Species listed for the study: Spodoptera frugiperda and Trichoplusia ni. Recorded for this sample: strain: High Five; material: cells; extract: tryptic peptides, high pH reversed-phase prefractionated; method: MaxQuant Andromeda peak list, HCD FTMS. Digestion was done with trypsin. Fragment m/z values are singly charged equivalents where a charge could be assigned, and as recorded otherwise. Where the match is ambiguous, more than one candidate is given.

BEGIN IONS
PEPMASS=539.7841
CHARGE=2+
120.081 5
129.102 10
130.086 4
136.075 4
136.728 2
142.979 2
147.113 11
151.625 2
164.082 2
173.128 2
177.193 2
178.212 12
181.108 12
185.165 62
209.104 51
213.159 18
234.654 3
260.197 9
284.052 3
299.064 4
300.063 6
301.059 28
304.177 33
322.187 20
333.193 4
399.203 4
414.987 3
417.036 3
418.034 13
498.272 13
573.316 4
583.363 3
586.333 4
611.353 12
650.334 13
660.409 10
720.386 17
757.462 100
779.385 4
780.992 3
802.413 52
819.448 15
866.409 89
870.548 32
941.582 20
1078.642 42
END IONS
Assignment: VISEGM[Oxidation]LWK [99%]
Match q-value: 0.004
Order not shown by the fragments: V1-I2, G5-L7
Peak identities:
m/z 866.41: y7
m/z 185.17: a2
m/z 802.41: y7-CH4SO
m/z 213.16: b2
m/z 650.33: y5
m/z 147.11: y1
m/z 129.10: y1-H2O
m/z 130.09: y1-NH3
m/z 779.39: y6
m/z 333.19: y2
m/z 586.33: y5-CH4SO